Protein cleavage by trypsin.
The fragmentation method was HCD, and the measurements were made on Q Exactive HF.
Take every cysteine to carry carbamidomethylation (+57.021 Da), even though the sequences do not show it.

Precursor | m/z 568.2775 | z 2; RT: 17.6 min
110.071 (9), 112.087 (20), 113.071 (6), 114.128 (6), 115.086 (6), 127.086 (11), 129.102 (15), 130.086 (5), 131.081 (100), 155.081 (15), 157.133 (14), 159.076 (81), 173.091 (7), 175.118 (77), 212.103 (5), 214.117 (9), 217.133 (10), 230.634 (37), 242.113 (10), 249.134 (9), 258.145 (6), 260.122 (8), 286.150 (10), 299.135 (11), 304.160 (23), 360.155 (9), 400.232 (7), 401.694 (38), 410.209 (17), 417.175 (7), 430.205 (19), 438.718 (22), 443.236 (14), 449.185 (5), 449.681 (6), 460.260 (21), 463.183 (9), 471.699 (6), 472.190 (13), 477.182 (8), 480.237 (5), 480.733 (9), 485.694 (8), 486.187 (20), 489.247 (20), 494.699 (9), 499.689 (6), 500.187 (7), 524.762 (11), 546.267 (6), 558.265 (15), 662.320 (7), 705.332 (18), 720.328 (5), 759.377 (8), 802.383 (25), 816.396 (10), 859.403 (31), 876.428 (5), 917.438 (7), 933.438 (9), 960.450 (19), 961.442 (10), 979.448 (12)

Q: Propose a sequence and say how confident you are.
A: SATGPFDRER, probability 0.99

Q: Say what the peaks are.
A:
m/z 175.12: y1
m/z 304.16: y2
m/z 460.26: y3
m/z 410.21: y6 2+
m/z 876.43: y7
m/z 438.72: y7 2+
m/z 489.25: y8 2+
m/z 524.76: y9 2+
m/z 159.08: b2
m/z 260.12: b3
m/z 961.44: b9
m/z 286.15: y2-H2O
m/z 443.24: y3-NH3
m/z 558.27: y4-NH3
m/z 705.33: y5-NH3
m/z 802.38: y6-NH3
m/z 401.69: y6-NH3 2+
m/z 859.40: y7-NH3
m/z 430.21: y7-NH3 2+
m/z 960.45: y8-NH3
m/z 480.24: y8-H2O 2+
m/z 480.73: y8-NH3 2+
m/z 242.11: b3-H2O
m/z 299.14: b4-H2O
m/z 131.08: a2
m/z 933.44: a9
m/z 127.09: internal GP-CO
m/z 155.08: internal GP
m/z 173.09: internal AT
m/z 360.16: internal PFD
m/z 417.18: internal GPFD
m/z 112.09: immonium R-NH3